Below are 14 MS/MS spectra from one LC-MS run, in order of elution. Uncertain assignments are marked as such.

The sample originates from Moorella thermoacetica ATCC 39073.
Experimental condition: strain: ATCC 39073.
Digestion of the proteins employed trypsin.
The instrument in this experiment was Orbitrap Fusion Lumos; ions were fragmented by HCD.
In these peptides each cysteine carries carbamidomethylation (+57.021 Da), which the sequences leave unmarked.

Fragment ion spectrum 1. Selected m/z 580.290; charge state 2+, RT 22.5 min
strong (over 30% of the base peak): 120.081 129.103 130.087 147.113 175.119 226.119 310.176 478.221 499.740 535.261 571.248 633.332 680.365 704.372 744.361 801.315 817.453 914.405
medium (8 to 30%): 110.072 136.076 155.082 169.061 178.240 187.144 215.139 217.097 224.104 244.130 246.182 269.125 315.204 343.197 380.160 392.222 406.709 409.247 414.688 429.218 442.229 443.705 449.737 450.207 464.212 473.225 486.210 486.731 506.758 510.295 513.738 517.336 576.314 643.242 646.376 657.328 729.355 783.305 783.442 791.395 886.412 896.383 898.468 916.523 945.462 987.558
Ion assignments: {"y1 +K": 147.113, "y2 +V": 246.182, "y5 +GTL": 517.336, "y6 +E": 646.376, "y7 +H": 783.442, "y7(2+)": 392.222, "y8 +D": 898.468, "y8(2+)": 449.737, "y9(2+) +N": 506.758, "b5": 643.242, "b7 +GT": 801.315, "b8 +L": 914.405, "y1-H2O": 129.103, "y1-NH3": 130.087, "b7-H2O": 783.305, "b8-H2O": 896.383, "a8": 886.412, "imm. H": 110.072, "imm. F": 120.081}
Assignment: FNDHEGTLVK [0.99]
Molecular formula: C51H78N14O17
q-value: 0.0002
Peptide ends: one end was not made by the enzyme

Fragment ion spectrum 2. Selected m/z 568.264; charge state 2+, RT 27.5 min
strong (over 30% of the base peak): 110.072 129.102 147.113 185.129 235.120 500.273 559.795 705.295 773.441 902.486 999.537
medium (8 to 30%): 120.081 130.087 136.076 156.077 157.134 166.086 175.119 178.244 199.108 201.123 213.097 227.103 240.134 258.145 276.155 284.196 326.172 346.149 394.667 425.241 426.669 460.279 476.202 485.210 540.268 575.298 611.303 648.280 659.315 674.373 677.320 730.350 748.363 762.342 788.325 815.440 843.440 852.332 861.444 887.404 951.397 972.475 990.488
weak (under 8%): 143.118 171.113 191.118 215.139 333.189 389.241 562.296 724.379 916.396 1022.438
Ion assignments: {"y1 +H": 156.077, "y2 +G": 213.097, "y5 +GSQ": 485.210, "y6 +Y": 648.280, "y7 +G": 705.295, "y8 +M[Oxidation]": 852.332, "y8(2+)": 426.669, "y9 +V": 951.397, "y9(2+)": 476.202, "y10 +A": 1022.438, "b2 +IA": 185.129, "b3 +V": 284.196, "y8-CH4SO(2+)": 394.667, "y9-CH4SO": 887.404, "a2": 157.134, "imm. H": 110.072, "imm. Y": 136.076}
Assignment: IAVM[Oxidation]GYGSQGH [0.99]
Molecular formula: C48H74N14O16S
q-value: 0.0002
Peptide ends: one end was not made by the enzyme

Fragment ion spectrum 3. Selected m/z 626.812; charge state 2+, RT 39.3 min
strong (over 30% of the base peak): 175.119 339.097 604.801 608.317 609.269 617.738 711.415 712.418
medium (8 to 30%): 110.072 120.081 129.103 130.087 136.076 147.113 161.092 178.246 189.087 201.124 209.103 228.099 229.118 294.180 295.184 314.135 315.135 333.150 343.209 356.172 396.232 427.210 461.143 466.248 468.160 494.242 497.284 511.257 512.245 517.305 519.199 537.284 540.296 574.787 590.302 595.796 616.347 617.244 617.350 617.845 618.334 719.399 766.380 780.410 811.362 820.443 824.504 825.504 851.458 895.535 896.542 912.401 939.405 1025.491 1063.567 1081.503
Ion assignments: none
Assignment: no confident match

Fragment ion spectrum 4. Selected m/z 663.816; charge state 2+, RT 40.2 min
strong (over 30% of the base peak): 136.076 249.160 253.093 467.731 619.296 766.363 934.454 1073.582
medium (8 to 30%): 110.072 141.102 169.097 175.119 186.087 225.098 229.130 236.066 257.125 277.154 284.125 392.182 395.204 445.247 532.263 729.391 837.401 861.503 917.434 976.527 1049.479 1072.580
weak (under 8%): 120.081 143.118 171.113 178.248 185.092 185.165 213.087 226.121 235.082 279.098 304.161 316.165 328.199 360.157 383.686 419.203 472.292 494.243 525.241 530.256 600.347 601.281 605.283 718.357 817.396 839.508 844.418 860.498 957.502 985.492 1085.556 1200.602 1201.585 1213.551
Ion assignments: {"y1 +R": 175.119, "y3 +GY": 395.204, "y4 +H": 532.263, "y5 +S": 619.296, "y6 +F": 766.363, "y6(2+)": 383.686, "y7 +A": 837.401, "y7(2+)": 419.203, "y8 +P": 934.454, "y8(2+)": 467.731, "y9 +D": 1049.479, "y9(2+)": 525.241, "b2 +LY": 277.154, "b3 +D": 392.182, "y5-H2O": 601.281, "y8-NH3": 917.434, "a2": 249.160, "internal-PA-CO": 141.102, "internal-PA": 169.097, "internal-DP-CO": 185.092, "internal-DP": 213.087, "internal-SH": 225.098, "internal-YD": 279.098, "internal-DPA": 284.125, "internal-PAF": 316.165, "imm. H": 110.072, "imm. F": 120.081, "imm. Y": 136.076}
Assignment: LYDPAFSHGYR as its M+1 isotope [0.99]
Molecular formula: C62H84N16O17
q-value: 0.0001

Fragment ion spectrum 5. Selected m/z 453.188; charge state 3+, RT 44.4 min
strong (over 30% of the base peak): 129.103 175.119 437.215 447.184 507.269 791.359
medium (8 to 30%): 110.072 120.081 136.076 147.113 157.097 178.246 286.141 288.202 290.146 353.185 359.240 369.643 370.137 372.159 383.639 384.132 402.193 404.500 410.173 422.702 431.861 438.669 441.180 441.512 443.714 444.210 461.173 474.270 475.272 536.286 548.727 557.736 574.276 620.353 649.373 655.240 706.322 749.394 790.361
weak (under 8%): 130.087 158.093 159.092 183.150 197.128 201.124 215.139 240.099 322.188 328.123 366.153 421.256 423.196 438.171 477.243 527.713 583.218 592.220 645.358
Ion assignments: {"y1 +R": 175.119, "y2 +D": 290.146, "y3 +F": 437.215, "y4 +H": 574.276, "y8(2+)": 557.736, "y8(3+)": 372.159, "y9(3+) +N": 410.173, "b7(2+)": 461.173, "b9(2+) +FD": 592.220, "y1-NH3": 158.093, "y8-H2O(2+)": 548.727, "b9-H2O(2+)": 583.218, "prec-H2O(3+)": 447.184, "imm. H": 110.072, "imm. F": 120.081, "imm. Y": 136.076}
Assignment: ENPLYEHFDR plus a calcium ion in place of two protons (+37.947 Da), site not determined [0.90]

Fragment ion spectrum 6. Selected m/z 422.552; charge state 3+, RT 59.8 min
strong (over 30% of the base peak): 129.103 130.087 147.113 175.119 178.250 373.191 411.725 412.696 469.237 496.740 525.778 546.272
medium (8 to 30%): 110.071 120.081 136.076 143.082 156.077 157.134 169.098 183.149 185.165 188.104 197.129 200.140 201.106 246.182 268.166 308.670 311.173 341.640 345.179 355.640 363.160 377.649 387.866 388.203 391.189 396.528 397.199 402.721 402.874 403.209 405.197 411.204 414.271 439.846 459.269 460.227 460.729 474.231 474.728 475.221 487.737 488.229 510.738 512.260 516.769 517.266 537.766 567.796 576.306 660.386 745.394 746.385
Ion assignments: {"y1 +K": 147.113, "y2 +V": 246.182, "y4 +PA": 414.271, "y9(2+)": 469.237, "y10(2+) +L": 525.778, "y11(2+) +T": 576.306, "y1-H2O": 129.103, "y1-NH3": 130.087, "y9-H2O(2+)": 460.227, "y9-NH3(2+)": 460.729, "y10-H2O(2+)": 516.769, "y10-NH3(2+)": 517.266, "y11-NH3(2+)": 567.796, "b3-H2O": 311.173, "a2": 188.104, "internal-AVP": 268.166}
Assignment: NTLDLSAVPAVK plus a calcium ion in place of two protons (+37.947 Da), site not determined [0.90]

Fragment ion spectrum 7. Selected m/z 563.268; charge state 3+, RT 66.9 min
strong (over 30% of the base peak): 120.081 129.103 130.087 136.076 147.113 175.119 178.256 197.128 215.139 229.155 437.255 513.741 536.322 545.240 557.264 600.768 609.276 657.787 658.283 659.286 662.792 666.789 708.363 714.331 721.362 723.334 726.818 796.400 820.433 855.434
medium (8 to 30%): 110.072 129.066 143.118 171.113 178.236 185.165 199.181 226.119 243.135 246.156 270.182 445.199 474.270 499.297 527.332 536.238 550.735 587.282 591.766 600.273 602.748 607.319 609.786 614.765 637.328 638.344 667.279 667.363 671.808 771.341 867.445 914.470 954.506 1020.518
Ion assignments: none
Assignment: unassigned

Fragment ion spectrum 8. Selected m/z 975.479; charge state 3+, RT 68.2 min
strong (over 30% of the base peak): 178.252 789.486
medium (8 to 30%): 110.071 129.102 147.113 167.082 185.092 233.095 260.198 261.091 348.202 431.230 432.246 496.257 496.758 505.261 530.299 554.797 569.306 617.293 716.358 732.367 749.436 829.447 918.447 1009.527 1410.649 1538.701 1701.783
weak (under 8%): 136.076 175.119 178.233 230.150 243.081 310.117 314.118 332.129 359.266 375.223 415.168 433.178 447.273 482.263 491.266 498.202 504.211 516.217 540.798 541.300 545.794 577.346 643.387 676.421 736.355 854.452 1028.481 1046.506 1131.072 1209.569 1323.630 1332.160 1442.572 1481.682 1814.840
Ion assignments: {"y1 +K": 147.113, "y2 +L": 260.198, "y3 +D": 375.223, "y4 +G": 432.246, "y5 +H": 569.306, "y6 +Y": 732.367, "y7 +W": 918.447, "y8 +Q": 1046.506, "y9 +Y": 1209.569, "y10 +N": 1323.630, "y11 +S": 1410.649, "y12 +A": 1481.682, "y13 +G": 1538.701, "y14 +Y": 1701.783, "y15 +I": 1814.840, "y19(2+)": 1131.072, "b2 +EM": 261.091, "b3 +A": 332.129, "b4 +T": 433.178, "b9": 1009.527, "b9(2+)": 505.261, "b10(2+) +V": 554.797, "y1-H2O": 129.102, "b2-H2O": 243.081, "b3-H2O": 314.118, "b4-H2O": 415.168, "b5-H2O": 516.217, "b8-H2O": 854.452, "b9-H2O(2+)": 496.257, "b10-H2O(2+)": 545.794, "a2": 233.095, "internal-TK": 230.150, "internal-HGD": 310.117, "internal-PLH": 348.202, "internal-PLHV": 447.273, "imm. H": 110.071, "imm. Y": 136.076, "b9-H2O(2+) iso1": 496.758}
Assignment: EMATTKPLHVIYGASNYQWYHGDLK as its M+2 isotope [0.99]
Molecular formula: C134H196N34O38S
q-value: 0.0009

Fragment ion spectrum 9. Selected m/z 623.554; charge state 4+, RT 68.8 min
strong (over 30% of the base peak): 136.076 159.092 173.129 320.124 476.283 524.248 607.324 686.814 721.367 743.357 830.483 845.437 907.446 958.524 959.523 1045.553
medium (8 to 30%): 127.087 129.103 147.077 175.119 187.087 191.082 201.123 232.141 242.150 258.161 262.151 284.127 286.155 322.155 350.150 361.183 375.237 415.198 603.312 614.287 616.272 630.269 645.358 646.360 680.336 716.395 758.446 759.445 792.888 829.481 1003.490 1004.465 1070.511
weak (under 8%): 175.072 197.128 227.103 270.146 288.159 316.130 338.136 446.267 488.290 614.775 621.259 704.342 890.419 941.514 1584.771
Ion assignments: {"y1 +R": 175.119, "y2 +G": 232.141, "y3 +E": 361.183, "y4 +Y": 524.248, "y6 +GV": 680.336, "b10(2+)": 630.269, "b11(2+) +L": 686.814, "b12(2+) +I": 743.357, "b13 +V": 1584.771, "b13(2+)": 792.888, "internal-PEG": 284.127, "imm. Y": 136.076}
Assignment: LVEHYDYDSHLIVPEGVYEGR as its M+1 isotope [0.90]
Molecular formula: C113H164N28O36
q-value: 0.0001

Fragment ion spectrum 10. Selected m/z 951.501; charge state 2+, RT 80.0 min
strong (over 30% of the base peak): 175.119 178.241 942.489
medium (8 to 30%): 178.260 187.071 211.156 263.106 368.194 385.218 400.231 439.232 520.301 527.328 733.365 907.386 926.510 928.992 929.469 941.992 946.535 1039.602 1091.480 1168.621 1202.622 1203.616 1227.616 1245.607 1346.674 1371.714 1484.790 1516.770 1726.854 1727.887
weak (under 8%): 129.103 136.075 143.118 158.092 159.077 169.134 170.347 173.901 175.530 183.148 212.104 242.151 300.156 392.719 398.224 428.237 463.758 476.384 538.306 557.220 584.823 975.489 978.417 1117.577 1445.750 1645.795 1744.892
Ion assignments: {"y1 +R": 175.119, "y6": 733.365, "y8 +LE": 975.489, "y10 +AA": 1117.577, "y12 +GA": 1245.607, "y13 +T": 1346.674, "y14 +V": 1445.750, "y15 +A": 1516.770, "y16 +E": 1645.795, "y17 +V": 1744.892, "b3 +RVE": 385.218, "b9(2+)": 428.237, "b10 +A": 926.510, "b10(2+)": 463.758, "b11 +L": 1039.602, "b11(2+)": 520.301, "b12 +E": 1168.621, "b12(2+)": 584.823, "b17": 1726.854, "y1-NH3": 158.092, "y12-H2O": 1227.616, "y17-NH3": 1727.887, "b3-NH3": 368.194, "b4-NH3": 439.232, "b5-NH3": 538.306, "prec-H2O(2+)": 941.992, "prec-NH3(2+)": 942.489, "internal-TG": 159.077, "internal-LQ": 242.151, "internal-VEA": 300.156}
Assignment: RVEAVTGAAALEMALQDR as its M+1 isotope [0.99]
Molecular formula: C79H137N25O27S
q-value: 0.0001

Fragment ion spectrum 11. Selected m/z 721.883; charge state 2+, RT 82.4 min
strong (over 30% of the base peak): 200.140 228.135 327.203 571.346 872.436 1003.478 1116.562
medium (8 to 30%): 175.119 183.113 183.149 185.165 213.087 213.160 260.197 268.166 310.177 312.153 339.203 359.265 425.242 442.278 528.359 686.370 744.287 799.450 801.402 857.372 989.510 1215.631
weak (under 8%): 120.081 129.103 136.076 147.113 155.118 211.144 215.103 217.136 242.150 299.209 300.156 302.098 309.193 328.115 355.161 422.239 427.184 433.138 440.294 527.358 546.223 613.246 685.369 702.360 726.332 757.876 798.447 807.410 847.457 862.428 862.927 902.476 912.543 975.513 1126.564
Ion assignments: {"y1 +K": 147.113, "y2 +L": 260.197, "y3 +V": 359.265, "y5 +PD": 571.346, "y6 +D": 686.370, "y7 +D": 801.402, "y8 +A": 872.436, "y9 +M": 1003.478, "y10 +L": 1116.562, "y11 +V": 1215.631, "b2 +NL": 228.135, "b3 +V": 327.203, "y1-H2O": 129.103, "b3-H2O": 309.193, "b3-NH3": 310.177, "a2": 200.140, "a3": 299.209, "internal-LV-CO": 185.165, "internal-DP": 213.087, "internal-LV": 213.160, "internal-DV": 215.103, "internal-ADD": 302.098, "internal-PDV": 312.153, "internal-DDP": 328.115, "internal-PDVL": 425.242, "internal-DPDV": 427.184, "internal-MADD": 433.138}
Assignment: NLVLMADDPDVLK [0.99]
Molecular formula: C63H107N15O21S
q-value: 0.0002
From protein: Corrinoid/iron-sulfur protein large subunit (acsC, Q07340)
Peptide ends: one end was not made by the enzyme

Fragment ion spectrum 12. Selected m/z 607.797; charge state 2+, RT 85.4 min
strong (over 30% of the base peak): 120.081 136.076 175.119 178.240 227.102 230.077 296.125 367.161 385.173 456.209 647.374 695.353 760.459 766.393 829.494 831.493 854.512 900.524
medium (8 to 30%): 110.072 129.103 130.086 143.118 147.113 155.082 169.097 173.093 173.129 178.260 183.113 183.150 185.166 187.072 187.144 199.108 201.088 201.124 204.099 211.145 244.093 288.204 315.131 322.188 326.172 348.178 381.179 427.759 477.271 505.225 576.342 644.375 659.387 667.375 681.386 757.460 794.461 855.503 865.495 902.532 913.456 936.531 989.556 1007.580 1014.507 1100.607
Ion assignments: {"y1 +R": 175.119, "y2 +F": 322.188, "y5 +PFE": 695.353, "y5(2+)": 348.178, "y6 +A": 766.393, "y7 +F": 913.456, "y8 +T": 1014.507, "b2 +EA": 201.088, "a2": 173.093, "imm. F": 120.081}
Assignment: EATFAPFEFR [0.99]
Molecular formula: C58H79N13O16
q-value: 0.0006
Peptide ends: one end was not made by the enzyme

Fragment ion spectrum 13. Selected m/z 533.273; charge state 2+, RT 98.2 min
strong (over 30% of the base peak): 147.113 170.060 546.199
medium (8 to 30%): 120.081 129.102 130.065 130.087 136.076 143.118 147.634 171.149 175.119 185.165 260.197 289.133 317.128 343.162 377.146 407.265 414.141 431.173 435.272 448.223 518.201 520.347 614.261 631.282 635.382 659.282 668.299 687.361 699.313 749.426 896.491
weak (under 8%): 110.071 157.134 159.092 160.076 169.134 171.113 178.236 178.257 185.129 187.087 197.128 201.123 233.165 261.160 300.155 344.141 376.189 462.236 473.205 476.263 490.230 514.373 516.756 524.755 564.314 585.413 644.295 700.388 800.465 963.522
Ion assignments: none
Assignment: none found

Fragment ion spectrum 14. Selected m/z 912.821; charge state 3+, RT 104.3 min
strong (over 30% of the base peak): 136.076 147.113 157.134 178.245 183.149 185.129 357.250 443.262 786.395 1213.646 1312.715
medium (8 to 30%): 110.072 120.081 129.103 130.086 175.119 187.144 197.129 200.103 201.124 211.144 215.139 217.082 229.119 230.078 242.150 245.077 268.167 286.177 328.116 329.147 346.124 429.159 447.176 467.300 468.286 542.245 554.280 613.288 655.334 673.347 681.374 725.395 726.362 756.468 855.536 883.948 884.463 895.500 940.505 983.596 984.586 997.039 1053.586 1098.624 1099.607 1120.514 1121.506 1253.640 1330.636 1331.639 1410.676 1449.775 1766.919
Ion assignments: {"y1 +K": 147.113, "y3 +PI": 357.250, "y7": 756.468, "y8 +V": 855.536, "y9 +E": 984.586, "y10 +N[Deamidated]": 1099.607, "y11 +N": 1213.646, "y12 +V": 1312.715, "y13 +H": 1449.775, "y13(2+)": 725.395, "y16 +SVM": 1766.919, "y17(2+) +I": 940.505, "y18(2+) +L": 997.039, "y19(2+) +I": 1053.586, "b2 +AI": 185.129, "b3 +T": 286.177, "y1-H2O": 129.103, "y1-NH3": 130.086, "y4-H2O": 467.300, "y4-NH3": 468.286, "b3-H2O": 268.167, "b6-H2O": 613.288, "b7-H2O": 726.362, "a2": 157.134, "internal-PI-CO": 183.149, "internal-IT-CO": 187.144, "internal-IT-H2O": 197.129, "internal-IS": 201.124, "internal-PI": 211.144, "internal-IT": 215.139, "internal-TD": 217.082, "internal-EV": 229.119, "internal-NN[Deamidated]": 230.078, "internal-IQ": 242.150, "internal-DE": 245.077, "internal-TDE-H2O": 328.116, "internal-VNN[Deamidated]": 329.147, "internal-TDE": 346.124, "internal-TDET": 447.176, "imm. H": 110.072}
Assignment: AITDETILISVMHVNN[Deamidated]EVGTIQPIK [0.60]; else AITDETILISVMHVN[Deamidated]NEVGTIQPIK [0.40]